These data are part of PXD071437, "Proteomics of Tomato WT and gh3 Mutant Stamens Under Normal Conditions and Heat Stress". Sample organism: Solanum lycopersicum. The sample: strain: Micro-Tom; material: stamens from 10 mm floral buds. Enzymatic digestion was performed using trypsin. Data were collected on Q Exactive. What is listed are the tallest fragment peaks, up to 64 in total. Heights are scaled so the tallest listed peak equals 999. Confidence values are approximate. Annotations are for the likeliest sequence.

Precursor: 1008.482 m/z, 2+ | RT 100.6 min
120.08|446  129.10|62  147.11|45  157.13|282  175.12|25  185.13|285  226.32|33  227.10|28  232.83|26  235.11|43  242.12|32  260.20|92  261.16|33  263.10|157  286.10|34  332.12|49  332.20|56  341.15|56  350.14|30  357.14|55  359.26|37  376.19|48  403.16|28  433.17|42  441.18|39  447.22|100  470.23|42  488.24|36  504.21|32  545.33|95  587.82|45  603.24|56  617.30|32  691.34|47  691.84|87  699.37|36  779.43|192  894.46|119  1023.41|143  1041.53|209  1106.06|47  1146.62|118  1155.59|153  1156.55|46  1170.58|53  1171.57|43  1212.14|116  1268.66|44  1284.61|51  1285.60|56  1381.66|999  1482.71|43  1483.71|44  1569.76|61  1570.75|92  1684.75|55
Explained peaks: 147.11 y1; 260.20 y2; 359.26 y3; 545.33 y5; 779.43 y7; 894.46 y8; 1041.53 y9; 1170.58 y10; 1284.61 y11; 1381.66 y12; 691.34 y12++; 1482.71 y13; 1569.76 y14; 1684.75 y15; 185.13 b2; 332.20 b3; 447.22 b4; 129.10 y1-H2O; 617.30 b6-H2O; 157.13 a2; 235.11 SF internal; 261.16 LF internal; 263.10 FD internal; 332.12 FDS-H2O internal; 341.15 PNE internal; 350.14 FDS internal; 376.19 LFD internal; 603.24 PNEFD internal; 120.08 immonium F; 1285.60 y11 iso1; 1483.71 y13 iso1
Leading candidate: ALFDSTPNEFDSFADVLK
Estimated probability: 0.99
Competing matches: none
Calculated monoisotopic mass: 2014.9524 Da
Intensity explained: 73%
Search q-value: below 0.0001